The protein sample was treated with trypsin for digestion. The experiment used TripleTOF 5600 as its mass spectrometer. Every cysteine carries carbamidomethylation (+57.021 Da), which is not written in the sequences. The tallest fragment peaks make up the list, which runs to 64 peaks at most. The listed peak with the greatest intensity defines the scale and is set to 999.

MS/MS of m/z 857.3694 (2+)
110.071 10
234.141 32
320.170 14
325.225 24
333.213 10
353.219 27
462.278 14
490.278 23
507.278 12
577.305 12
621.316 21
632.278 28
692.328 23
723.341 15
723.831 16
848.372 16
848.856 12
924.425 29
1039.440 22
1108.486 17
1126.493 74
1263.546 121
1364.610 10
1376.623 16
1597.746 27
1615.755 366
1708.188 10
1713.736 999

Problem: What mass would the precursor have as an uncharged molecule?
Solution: 1712.724 Da, i.e. (m/z − 1.00728) × 2.

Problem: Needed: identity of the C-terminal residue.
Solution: Lysine, written K.

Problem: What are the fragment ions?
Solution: p at 1713.736, y12 at 1263.546, y11 at 1126.493, y2 at 234.141, y9 at 924.425, y12²⁺ at 632.278, b4-H3PO4 at 353.219, b5-H3PO4 at 490.278, b7-H3PO4 at 692.328, y10 at 1039.440, y6 at 621.316, y11-H2O at 1108.486, y13 at 1376.623, p-H2O²⁺ at 848.372, y14-H3PO4²⁺ at 723.341, b6-H3PO4 at 577.305, y5 at 507.278, p-NH3²⁺ at 848.856, imm H at 110.071, y3 at 333.213

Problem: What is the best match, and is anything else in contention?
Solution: AVS[+79.9663]IHSDSSENSSVSK
Certainty: 99%

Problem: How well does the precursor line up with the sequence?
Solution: The deviation from the calculated m/z of 857.3700 is -0.7 ppm.

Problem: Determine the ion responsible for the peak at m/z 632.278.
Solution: Assignment for m/z 632.278: y12²⁺, i.e. the last 12 residues (HSDSSENSSVSK), charge 2+.

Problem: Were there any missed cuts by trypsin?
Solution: None present.